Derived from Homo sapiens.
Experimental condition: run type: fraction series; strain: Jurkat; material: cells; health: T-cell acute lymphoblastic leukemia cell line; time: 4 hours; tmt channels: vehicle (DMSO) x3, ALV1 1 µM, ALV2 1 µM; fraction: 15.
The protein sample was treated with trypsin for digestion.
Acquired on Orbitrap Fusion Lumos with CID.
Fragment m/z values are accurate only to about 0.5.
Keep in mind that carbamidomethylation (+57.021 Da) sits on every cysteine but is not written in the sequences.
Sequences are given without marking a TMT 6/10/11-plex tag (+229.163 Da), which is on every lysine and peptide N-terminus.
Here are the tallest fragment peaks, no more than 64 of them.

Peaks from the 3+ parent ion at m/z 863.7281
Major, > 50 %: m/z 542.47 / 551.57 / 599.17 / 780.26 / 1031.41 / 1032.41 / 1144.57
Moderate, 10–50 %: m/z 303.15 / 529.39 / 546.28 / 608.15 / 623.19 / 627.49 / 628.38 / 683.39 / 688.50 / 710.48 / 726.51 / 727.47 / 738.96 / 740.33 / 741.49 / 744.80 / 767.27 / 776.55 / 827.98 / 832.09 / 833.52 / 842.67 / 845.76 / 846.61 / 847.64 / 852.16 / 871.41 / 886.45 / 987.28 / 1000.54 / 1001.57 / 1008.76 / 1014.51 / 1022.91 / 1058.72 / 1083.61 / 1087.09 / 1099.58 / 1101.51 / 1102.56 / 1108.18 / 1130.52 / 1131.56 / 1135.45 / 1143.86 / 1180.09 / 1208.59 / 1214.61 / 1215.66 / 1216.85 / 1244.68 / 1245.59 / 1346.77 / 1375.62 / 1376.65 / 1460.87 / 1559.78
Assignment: YSFVCNTLMNVCMGHQDAGR - 0.99
Modifications: only the fixed ones
Chemical formula: C105[13C]4H170N31[15N]O33S4
Mass error: +1.1 ppm
Intensity explained: 51%
Bond coverage: 14 of 19
Observed mass: 2588.162 Da
Peak annotations: 303.15 y3+ | 546.28 y5+ | 683.39 y6+ | 740.33 y7+ | 871.41 y8+ | 1031.41 y9+ | 1130.52 y10+ | 1244.68 y11+ | 623.19 y11++ | 1375.62 y12+ | 688.50 y12++ | 744.80 y13++ | 852.16 y15++ | 627.49 b3+ | 726.51 b4+ | 886.45 b5+ | 1000.54 b6+ | 1101.51 b7+ | 551.57 b7++ | 1214.61 b8+ | 780.26 b11++ | 1022.91 b15++ | 1143.86 b17++ | 1083.61 b7-H2O+ | 741.49 y7+ isotope | 1001.57 b6+ isotope | 1032.41 y9+ isotope | 1102.56 b7+ isotope | 1215.66 b8+ isotope